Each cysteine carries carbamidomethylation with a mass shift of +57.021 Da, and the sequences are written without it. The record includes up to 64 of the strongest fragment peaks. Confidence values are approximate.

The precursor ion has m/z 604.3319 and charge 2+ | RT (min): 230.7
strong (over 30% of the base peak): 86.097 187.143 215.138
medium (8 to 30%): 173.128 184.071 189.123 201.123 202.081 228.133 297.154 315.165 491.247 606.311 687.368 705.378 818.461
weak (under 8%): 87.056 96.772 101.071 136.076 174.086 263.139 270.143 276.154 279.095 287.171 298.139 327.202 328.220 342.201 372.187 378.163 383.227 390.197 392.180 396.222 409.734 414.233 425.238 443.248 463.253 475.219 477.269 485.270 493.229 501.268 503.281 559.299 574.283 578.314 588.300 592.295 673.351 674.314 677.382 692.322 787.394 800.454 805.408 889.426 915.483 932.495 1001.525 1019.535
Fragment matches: 189.123 y2, 276.154 y3, 390.197 y4, 503.281 y5, 215.138 b2, 328.220 b3, 443.248 b4, 606.311 b5, 705.378 b6, 818.461 b7, 1019.535 b9, 372.187 y4-H2O, 485.270 y5-H2O, 425.238 b4-H2O, 588.300 b5-H2O, 687.368 b6-H2O, 800.454 b7-H2O, 915.483 b8-NH3, 1001.525 b9-H2O, 187.143 a2, 578.314 a5, 677.382 a6, 173.128 int SL-CO, 174.086 int NS-CO, 184.071 int NS-H2O, 201.123 int SL, 202.081 int NS, 228.133 int IN, 263.139 int YV, 279.095 int DY, 297.154 int INS-H2O, 315.165 int INS, 327.202 int VIN, 342.201 int LLD, 378.163 int DYV, 392.180 int LDY, 414.233 int VINS, 491.247 int LDYV, 86.097 imm L/I, 87.056 imm N, 136.076 imm Y
Candidates, best first:
  TLLDYVINSLG (prob. 99%)
Mods: none; Calculated mass: 1206.6496 Da; Explained intensity: 86%; Neutral mass: 1206.649 Da

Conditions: Conditions of this sample: organism: Synechococcus; treatment: cyanophage infection. The protease here was trypsin. Fragmentation by HCD; spectra measured on Q Exactive.